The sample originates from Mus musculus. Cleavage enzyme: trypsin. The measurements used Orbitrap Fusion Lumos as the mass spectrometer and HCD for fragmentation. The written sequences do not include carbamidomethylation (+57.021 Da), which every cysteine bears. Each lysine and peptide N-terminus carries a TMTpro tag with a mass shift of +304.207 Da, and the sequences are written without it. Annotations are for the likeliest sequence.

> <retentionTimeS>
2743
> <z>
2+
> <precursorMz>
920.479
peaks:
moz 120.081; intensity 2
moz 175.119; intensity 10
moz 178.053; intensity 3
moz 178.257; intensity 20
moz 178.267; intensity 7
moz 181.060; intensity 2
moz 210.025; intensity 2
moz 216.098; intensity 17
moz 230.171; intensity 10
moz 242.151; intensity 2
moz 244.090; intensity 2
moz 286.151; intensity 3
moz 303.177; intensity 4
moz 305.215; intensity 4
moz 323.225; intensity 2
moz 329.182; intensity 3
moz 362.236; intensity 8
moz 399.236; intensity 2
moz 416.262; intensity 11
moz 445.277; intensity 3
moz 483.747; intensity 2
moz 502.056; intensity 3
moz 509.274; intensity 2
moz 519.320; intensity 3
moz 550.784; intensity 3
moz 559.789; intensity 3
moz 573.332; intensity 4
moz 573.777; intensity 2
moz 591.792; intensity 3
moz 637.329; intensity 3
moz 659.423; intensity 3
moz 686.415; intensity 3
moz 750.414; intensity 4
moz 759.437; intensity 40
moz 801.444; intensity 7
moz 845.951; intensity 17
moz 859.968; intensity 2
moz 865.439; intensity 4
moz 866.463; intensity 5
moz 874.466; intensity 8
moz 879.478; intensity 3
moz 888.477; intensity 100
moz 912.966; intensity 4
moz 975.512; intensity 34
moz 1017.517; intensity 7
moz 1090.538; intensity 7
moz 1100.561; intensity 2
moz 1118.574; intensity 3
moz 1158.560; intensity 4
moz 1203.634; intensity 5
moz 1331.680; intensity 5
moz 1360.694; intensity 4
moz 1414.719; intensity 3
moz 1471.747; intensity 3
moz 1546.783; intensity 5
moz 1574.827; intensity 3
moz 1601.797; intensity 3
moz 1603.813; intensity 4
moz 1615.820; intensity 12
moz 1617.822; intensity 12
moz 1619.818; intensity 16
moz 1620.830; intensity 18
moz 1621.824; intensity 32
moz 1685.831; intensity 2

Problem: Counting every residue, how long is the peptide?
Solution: A total of 13 residues.

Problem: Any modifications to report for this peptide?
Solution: The answer is yes: oxidation on M2.

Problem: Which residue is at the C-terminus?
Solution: R, arginine.

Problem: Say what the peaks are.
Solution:
y1 175.119
y2-NH3 286.151
y2 303.177
whole tag 305.215
b1 362.236
y3-NH3 399.236
y3 416.262
b2 509.274
b3-CH4SO 573.332
b3 637.329
b4-CH4SO 686.415
b4 750.414
y6 759.437
b5-CH4SO 801.444
b5 865.439
y7 874.466
prec-CH4SO^2 888.477
y8 975.512
b7-CH4SO 1017.517
y9 1090.538
y11 1331.680
b10-CH4SO 1360.694
y12-CH4SO 1414.719

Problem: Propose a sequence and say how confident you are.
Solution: GM[+15.9949]QIDTDTLEIQR
Probability: 99%